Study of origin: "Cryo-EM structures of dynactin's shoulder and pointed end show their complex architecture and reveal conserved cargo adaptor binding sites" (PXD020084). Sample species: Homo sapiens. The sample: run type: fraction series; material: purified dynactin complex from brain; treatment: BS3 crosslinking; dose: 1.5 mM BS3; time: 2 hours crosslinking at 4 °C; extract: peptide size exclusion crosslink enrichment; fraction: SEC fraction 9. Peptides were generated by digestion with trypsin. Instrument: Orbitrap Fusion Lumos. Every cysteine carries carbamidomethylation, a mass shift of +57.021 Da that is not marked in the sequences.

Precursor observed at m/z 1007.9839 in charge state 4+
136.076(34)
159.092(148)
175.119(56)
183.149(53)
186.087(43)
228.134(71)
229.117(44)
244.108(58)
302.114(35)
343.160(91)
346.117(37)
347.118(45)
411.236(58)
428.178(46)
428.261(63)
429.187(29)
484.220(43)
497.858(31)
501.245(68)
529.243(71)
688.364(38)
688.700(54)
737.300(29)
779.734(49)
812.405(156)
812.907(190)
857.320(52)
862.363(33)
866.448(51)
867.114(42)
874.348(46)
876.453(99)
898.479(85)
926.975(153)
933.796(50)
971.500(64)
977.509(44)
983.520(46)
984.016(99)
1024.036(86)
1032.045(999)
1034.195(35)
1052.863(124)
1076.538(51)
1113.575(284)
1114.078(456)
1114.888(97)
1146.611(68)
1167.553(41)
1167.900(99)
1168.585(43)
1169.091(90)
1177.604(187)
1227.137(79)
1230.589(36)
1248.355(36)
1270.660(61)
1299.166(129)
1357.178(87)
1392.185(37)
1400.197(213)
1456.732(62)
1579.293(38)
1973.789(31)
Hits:
* GGLDWCNAGWLSDGSVQYPITKPREPCGGQNTVPGVR (99%)
Monoisotopic mass: 4027.9058 Da
Error: +0.2 ppm
Explained intensity: 79%
Cleavages seen: 18 of 36
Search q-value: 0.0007
Protein's organism: Homo sapiens
Observed mass: 4027.906 Da
Residues the ladder does not order: G1-L3, C6-A8, G9-W10, S12-D13, P23-V33, P34-V36
Peak labels:
136.076(34) imm(Y)
159.092(148) imm(W)
175.119(56) y1
183.149(53) ?
186.087(43) internal NA
228.134(71) b3
229.117(44) internal LD
244.108(58) internal GW
302.114(35) internal DW
343.160(91) b4
346.117(37) internal CNA
347.118(45) internal WC
411.236(58) y4-NH3
428.178(46) ?
428.261(63) y4
429.187(29) internal NAGW
484.220(43) ?
497.858(31) ?
501.245(68) a5
529.243(71) b5
688.364(38) y19+++
688.700(54) y19+++ 13C
737.300(29) ?
779.734(49) ?
812.405(156) y15++
812.907(190) y15++ 13C
857.320(52) b8-NH3
862.363(33) ?
866.448(51) y24+++
867.114(42) ?
874.348(46) b8
876.453(99) y16++
898.479(85) ?
926.975(153) y17++
933.796(50) y26+++
971.500(64) y27+++
977.509(44) ?
983.520(46) y18++
984.016(99) y18++ 13C
1024.036(86) ?
1032.045(999) y19++
1034.195(35) ?
1052.863(124) ?
1076.538(51) ?
1113.575(284) y20++
1114.078(456) y20++ 13C
1114.888(97) ?
1146.611(68) ?
1167.553(41) y32+++
1167.900(99) ?
1168.585(43) y21-H2O++
1169.091(90) y21-NH3++
1177.604(187) y21++
1227.137(79) y22++
1230.589(36) ?
1248.355(36) ?
1270.660(61) y23++
1299.166(129) y24++
1357.178(87) ?
1392.185(37) ?
1400.197(213) y26++
1456.732(62) y27++
1579.293(38) ?
1973.789(31) ?